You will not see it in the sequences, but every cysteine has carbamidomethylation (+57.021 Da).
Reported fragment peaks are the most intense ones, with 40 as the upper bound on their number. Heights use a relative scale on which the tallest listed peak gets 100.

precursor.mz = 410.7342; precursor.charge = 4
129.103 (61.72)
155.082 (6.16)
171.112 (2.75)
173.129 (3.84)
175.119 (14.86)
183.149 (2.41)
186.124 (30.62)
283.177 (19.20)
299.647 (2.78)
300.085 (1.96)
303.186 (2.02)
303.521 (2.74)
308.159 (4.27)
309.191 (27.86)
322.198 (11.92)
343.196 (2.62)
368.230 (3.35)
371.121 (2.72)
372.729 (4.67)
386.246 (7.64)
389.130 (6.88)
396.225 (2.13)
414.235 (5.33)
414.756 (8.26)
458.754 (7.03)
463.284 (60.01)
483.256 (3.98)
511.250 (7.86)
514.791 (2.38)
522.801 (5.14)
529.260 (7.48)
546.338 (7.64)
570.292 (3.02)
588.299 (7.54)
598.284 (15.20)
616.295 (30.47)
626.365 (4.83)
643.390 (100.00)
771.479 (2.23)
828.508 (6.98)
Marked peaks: 155.082 (internal-PG), 171.112 (internal-VA), 175.119 (y1), 186.124 (internal-GK), 283.177 (internal-PGK), 299.647 (b6-H2O++), 309.191 (y9+++), 322.198 (y6++), 386.246 (y7++), 389.130 (internal-ADDS), 396.225 (b4-H2O), 414.235 (b4), 414.756 (y8++), 463.284 (y9++), 511.250 (b5-H2O), 529.260 (b5), 546.338 (y5), 588.299 (a6), 598.284 (b6-H2O), 616.295 (b6), 626.365 (y6-NH3), 643.390 (y6), 771.479 (y7), 828.508 (y8)
Possible identities:
#1 KVADDSVPGKPGSVKR (prob. 0.99)
Formula: C70H122N22O23
Share of listed intensity explained: 78%
Organism: Mus musculus
Precursor neutral mass: 1638.908 Da

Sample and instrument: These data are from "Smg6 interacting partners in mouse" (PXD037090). The material is from Mus musculus. Sample details: material: testis lysate; treatment: immunoprecipitation with anti-SMG6. The proteins underwent trypsin digestion. Precursors were fragmented using HCD; instrument: LTQ Orbitrap Elite.